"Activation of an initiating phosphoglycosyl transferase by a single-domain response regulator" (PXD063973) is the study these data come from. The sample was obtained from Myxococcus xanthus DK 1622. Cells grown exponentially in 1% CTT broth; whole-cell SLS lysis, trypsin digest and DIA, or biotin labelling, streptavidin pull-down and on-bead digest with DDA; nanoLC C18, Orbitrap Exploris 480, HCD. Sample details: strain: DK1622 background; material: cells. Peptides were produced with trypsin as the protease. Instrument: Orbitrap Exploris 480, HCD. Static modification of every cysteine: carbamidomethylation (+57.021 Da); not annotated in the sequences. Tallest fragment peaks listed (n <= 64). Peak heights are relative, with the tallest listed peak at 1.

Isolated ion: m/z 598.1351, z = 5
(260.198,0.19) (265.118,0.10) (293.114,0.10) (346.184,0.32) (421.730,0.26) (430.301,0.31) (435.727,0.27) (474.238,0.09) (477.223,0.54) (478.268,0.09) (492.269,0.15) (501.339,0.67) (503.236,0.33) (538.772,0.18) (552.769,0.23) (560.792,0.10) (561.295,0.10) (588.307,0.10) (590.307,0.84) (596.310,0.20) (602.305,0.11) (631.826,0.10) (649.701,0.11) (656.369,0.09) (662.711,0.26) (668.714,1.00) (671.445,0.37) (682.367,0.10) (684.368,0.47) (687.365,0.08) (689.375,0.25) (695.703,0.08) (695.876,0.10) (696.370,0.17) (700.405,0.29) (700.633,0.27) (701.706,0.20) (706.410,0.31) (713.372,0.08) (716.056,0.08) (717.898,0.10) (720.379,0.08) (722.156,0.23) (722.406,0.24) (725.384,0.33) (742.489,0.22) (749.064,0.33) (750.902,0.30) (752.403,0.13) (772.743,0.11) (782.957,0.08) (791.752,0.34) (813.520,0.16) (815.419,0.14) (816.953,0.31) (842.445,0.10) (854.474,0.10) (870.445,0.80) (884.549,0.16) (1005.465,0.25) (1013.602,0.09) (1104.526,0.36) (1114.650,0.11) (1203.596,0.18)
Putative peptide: TSERPLWIGSVKPNIGHTEAAAGIAGLIK, probability 0.99
Modifications: none | Theoretical neutral mass: 2985.6400 Da | Precursor mass error: -0.3 ppm | Intensity explained: 48% | Cleavages seen: 15 of 28 | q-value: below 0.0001 | Source protein: Polyketide synthase type I (MXAN_4300, Q1D4E8) | Protein positions: 368-396 | Protein's organism: Myxococcus xanthus | Precursor neutral mass: 2985.639 Da | Residues the ladder does not order: T1-L6, S10-K12, P13-H17, G26-L27, I28-K29
Assignments: 668.71: y21+++; 870.45: b7; 501.34: y5; 684.37: b6; 671.45: y7; 791.75: b23+++; 749.06: b21+++; 725.38: b20+++; 816.95: y17++; 430.30: y4; 706.41: y22+++; 435.73: b7++; 742.49: y8; 701.71: b19+++; 260.20: y2; 884.55: y10; 813.52: y9; 492.27: b8++; 1114.65: y12; 772.74: b22+++; 649.70: y20+++; 717.90: b13-NH3++; 656.37: a6; 1013.60: y11
Apparently also in the isolation window: YEDNRVLDVVLMGNR [z=3] - 293.11: b2; 346.18: y3; 477.22: y4; 590.31: y5; 689.38: y6; 1005.47: b8; 1104.53: b9; 1203.60: b10